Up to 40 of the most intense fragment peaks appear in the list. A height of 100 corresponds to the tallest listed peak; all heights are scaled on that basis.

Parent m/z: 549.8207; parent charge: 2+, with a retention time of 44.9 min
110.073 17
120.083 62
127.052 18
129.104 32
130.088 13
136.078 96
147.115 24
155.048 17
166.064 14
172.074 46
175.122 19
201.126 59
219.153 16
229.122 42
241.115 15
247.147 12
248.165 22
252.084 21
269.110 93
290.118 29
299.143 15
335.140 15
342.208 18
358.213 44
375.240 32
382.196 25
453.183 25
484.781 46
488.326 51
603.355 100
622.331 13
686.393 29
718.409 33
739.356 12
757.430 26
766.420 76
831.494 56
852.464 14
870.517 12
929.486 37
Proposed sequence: DILAGASLPNK (firm)
Error: +17.1 ppm
Backbone bonds with an ion: 5 of 10
Neutral mass: 1097.627 Da
Stretches of unproven order: D1-I2, G5-L8, P9-N10
Assignments: {"147.12": "y(1)", "358.21": "y(3)", "686.39": "y(7)", "757.43": "y(8)", "870.52": "y(9)", "229.12": "b(2)", "342.21": "b(3)", "129.10": "y(1)-H2O", "130.09": "y(1)-NH3", "201.13": "a(2)"}
Likely also present: GNYYDISIR, charge 2, m/z 550.78; its peaks: b(2) 172.07, y(1) 175.12, b(3) 335.14, y(3) 375.24, y(4) 488.33, y(5) 603.36, y(6) 766.42, y(7) 929.49

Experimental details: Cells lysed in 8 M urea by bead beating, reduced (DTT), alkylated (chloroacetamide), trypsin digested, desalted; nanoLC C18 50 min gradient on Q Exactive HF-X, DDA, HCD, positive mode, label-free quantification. Sample details: material: bacterial cells; medium: meat simulation medium; time: exponential growth phase. Cleavage enzyme: trypsin. MS instrument: Q Exactive HF-X | fragmentation: HCD.